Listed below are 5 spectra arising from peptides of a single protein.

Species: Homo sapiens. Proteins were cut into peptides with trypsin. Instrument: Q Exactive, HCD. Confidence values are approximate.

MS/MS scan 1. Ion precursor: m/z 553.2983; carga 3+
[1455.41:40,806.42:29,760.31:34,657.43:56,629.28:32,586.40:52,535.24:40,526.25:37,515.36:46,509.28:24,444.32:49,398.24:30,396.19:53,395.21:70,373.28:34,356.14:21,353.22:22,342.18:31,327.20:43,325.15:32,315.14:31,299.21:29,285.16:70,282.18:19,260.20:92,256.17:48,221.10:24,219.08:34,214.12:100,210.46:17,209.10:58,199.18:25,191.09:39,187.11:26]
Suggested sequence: MSVAHM[Oxidation]SLQAAAALLK
Est. probability: 98%
Could also be: -
Peak assignments:
mz,ion
260.20,y(2)
373.28,y(3)
444.32,y(4)
515.36,y(5)
586.40,y(6)
657.43,y(7)
219.08,b(2)
526.25,b(5)
760.31,b(7)
191.09,a(2)
214.12,int. AAA
256.17,int. AAL
285.16,int. AAAA
327.20,int. AAAL
342.18,int. QAAA
356.14,int. AHM[Oxidation]
395.21,int. SVAH

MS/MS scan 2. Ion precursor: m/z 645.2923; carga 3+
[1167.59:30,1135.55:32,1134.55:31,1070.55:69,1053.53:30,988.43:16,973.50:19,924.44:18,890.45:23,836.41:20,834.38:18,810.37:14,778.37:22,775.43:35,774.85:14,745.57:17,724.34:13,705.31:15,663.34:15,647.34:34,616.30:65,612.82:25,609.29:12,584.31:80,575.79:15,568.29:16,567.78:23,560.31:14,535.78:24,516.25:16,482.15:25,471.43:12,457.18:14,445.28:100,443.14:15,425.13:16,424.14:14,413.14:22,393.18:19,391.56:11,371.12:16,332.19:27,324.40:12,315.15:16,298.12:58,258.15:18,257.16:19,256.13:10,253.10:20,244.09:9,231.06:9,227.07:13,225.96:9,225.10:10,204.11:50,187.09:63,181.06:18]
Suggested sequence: WQDDTGPPM[Oxidation]DKSDLGQK
Est. probability: 99%
Could also be: -
Peak assignments:
mz,ion
332.19,y(3)
445.28,y(4)
560.31,y(5)
647.34,y(6)
775.43,y(7)
890.45,y(8)
1134.55,y(10)
567.78,y(10)(2+)
616.30,y(11)(2+)
810.37,y(15)(2+)
315.15,b(2)
257.16,y(2)-18
258.15,y(2)-17
973.50,y(9)-64
1070.55,y(10)-64
535.78,y(10)-64(2+)
584.31,y(11)-64(2+)
778.37,y(15)-64(2+)
298.12,b(2)-17
413.14,b(3)-17
256.13,int. TGP
457.18,int. PPM[Oxidation]D
1135.55,y(10) isotope

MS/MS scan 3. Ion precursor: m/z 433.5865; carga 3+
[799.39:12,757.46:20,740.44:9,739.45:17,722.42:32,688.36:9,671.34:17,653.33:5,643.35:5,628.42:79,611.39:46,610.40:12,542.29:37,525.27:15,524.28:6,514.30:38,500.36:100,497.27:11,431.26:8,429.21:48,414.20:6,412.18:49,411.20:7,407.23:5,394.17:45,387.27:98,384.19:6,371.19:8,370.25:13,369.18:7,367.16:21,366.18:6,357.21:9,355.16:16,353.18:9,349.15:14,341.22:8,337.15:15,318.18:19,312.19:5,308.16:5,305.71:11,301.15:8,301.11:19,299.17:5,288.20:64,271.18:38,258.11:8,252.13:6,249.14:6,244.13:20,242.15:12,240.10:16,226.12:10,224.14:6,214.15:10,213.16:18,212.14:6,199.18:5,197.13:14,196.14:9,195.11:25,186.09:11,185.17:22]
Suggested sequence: KDGQIEQLVLR
Est. probability: 99%
Could also be: -
Peak assignments:
mz,ion
288.20,y(2)
387.27,y(3)
500.36,y(4)
628.42,y(5)
757.46,y(6)
244.13,b(2)
301.15,b(3)
429.21,b(4)
542.29,b(5)
671.34,b(6)
799.39,b(7)
271.18,y(2)-17
370.25,y(3)-17
611.39,y(5)-17
739.45,y(6)-18
226.12,b(2)-18
411.20,b(4)-18
412.18,b(4)-17
524.28,b(5)-18
525.27,b(5)-17
653.33,b(6)-18
497.27,b(9)-18(2+)
514.30,a(5)
643.35,a(6)
185.17,int. LV-28
186.09,int. GQ
213.16,int. LV
214.15,int. QI-28
240.10,int. EQ-18
242.15,int. QI
258.11,int. EQ
299.17,int. GQI
301.11,int. DGQ
341.22,int. QLV
353.18,int. QIE-18
371.19,int. QIE
414.20,int. DGQI

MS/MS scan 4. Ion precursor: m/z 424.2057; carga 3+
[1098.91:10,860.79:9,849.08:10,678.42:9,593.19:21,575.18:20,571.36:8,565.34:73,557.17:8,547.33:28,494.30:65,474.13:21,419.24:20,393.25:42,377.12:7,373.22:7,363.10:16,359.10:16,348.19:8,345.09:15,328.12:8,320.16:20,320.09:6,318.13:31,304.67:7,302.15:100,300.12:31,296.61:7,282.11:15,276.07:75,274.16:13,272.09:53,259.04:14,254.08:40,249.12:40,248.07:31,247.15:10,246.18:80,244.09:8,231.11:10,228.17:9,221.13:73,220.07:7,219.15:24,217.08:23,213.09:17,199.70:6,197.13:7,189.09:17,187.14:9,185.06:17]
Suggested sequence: DC[Carbamidomethyl]SETLATFVK
Est. probability: 99%
Could also be: -
Peak assignments:
mz,ion
246.18,y(2)
393.25,y(3)
197.13,y(3)(2+)
494.30,y(4)
565.34,y(5)
678.42,y(6)
276.07,b(2)
363.10,b(3)
593.19,b(5)
228.17,y(2)-18
547.33,y(5)-18
345.09,b(3)-18
474.13,b(4)-18
575.18,b(5)-18
248.07,a(2)
189.09,int. SE-28
217.08,int. SE
219.15,int. FV-28
221.13,int. TF-28
231.11,int. TF-18
247.15,int. FV
249.12,int. TF
300.12,int. SET-18
302.15,int. ATF-18
318.13,int. SET
320.16,int. ATF
348.19,int. TFV
359.10,int. C[Carbamidomethyl]SE-18
377.12,int. C[Carbamidomethyl]SE

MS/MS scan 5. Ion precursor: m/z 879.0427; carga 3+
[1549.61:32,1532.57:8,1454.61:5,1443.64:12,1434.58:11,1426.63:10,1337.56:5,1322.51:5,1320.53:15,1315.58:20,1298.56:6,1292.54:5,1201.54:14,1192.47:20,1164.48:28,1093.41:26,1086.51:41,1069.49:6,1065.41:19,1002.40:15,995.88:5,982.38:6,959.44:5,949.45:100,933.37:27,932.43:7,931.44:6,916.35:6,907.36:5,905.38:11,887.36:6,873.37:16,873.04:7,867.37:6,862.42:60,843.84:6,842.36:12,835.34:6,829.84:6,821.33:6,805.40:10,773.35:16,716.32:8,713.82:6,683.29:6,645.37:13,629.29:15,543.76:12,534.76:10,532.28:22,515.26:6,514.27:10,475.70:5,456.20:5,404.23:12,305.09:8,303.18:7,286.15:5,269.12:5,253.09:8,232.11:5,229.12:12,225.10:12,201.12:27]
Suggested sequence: DLERDSGC[Carbamidomethyl]C[Carbamidomethyl]VQNDHSGC[Carbamidomethyl]IQTQR
Est. probability: 99%
Could also be: -
Peak assignments:
mz,ion
303.18,y(2)
404.23,y(3)
532.28,y(4)
645.37,y(5)
805.40,y(6)
862.42,y(7)
949.45,y(8)
1086.51,y(9)
543.76,y(9)(2+)
1201.54,y(10)
1315.58,y(11)
1443.64,y(12)
229.12,b(2)
514.27,b(4)
629.29,b(5)
716.32,b(6)
773.35,b(7)
933.37,b(8)
1093.41,b(9)
1192.47,b(10)
1320.53,b(11)
1434.58,b(12)
1549.61,b(13)
843.84,b(14)(2+)
887.36,b(15)(2+)
995.88,b(17)(2+)
286.15,y(2)-17
515.26,y(4)-17
931.44,y(8)-18
932.43,y(8)-17
1069.49,y(9)-17
534.76,y(9)-18(2+)
1298.56,y(11)-17
1426.63,y(12)-17
713.82,y(12)-17(2+)
916.35,b(8)-17
1532.57,b(13)-17
907.36,b(16)-17(2+)
201.12,a(2)
905.38,a(8)
1065.41,a(9)
1164.48,a(10)
1292.54,a(11)
873.04,precursor-18(3+)
873.37,precursor-17(3+)
225.10,int. HS
253.09,int. DH
305.09,int. SGC[Carbamidomethyl]

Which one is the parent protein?
Inactive rhomboid protein 2 (RHBDF2, Q6PJF5).

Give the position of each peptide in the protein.
MSVAHMSLQAAAALLK (238-253), KDGQIEQLVLR (479-489), DLERDSGCCVQNDHSGCIQTQR (492-513), DCSETLATFVK (515-525), WQDDTGPPMDKSDLGQK (526-542).

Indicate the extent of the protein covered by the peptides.
Coverage = 77/856 residues = 9%.